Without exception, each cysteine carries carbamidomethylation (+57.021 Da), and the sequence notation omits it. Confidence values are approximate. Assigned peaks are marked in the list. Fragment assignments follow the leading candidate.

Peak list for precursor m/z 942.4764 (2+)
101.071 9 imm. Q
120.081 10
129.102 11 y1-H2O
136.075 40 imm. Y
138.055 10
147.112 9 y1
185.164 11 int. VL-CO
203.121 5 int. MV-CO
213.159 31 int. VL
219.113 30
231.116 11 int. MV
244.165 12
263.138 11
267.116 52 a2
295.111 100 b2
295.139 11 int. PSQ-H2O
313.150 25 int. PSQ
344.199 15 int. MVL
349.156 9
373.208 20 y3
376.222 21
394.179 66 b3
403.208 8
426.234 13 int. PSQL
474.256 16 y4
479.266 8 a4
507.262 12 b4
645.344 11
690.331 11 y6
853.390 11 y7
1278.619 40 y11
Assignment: YMVLVPSQLYTDTPEK - 99%
PTMs: none | Formula: C86H134N18O27S | Precursor error: -0.2 ppm | Share of listed intensity explained: 81% | Bonds covered: 9 of 15 | From protein: C3 and PZP-like, alpha-2-macroglobulin domain containing 8 (Mug6, A0A8I6AG69) | Organism: Rattus norvegicus | Observed mass: 1882.938 Da | Order taken from the database: Y1-M2, P6-L9, T11-D12, P14-E15

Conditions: Species of origin: Rattus norvegicus. Sample details: method: nanoLC-MS/MS, data-dependent acquisition, label-free. Digestion: trypsin.